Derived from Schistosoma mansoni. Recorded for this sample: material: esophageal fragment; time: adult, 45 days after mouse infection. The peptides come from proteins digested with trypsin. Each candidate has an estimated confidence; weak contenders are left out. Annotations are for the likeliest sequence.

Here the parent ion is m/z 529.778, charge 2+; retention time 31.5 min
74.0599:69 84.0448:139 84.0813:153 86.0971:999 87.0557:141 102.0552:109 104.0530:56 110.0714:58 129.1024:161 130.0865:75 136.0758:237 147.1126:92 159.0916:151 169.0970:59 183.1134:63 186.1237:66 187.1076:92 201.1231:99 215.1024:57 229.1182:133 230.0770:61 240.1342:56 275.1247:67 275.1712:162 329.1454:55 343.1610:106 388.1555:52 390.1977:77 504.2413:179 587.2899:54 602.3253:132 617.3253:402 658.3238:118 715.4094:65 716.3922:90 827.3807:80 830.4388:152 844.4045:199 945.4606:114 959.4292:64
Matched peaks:
| m/z | ion |
|---|---|
| 147.1126 | y1 +K |
| 275.1712 | y3 +GA |
| 390.1977 | y4 +D |
| 504.2413 | y5 +N |
| 617.3253 | y6 +L |
| 716.3922 | y7 +V |
| 830.4388 | y8 +N |
| 945.4606 | y9 +D |
| 229.1182 | b2 +ID |
| 343.1610 | b3 +N |
| 129.1024 | y1-H2O |
| 130.0865 | y1-NH3 |
| 201.1231 | a2 |
| 230.0770 | DN internal |
| 329.1454 | DNV internal |
| 84.0813 | imm K-NH3 |
| 86.0971 | imm L/I |
| 87.0557 | imm N |
Candidates, best first: {"IDNVLNDGAK": 0.99}
Modified residues: none; Molecular formula: C44H75N13O17; Explained intensity: 61%; Source protein: Spectrin beta chain (A0A3Q0KNV9); Stretches of unproven order: G8-A9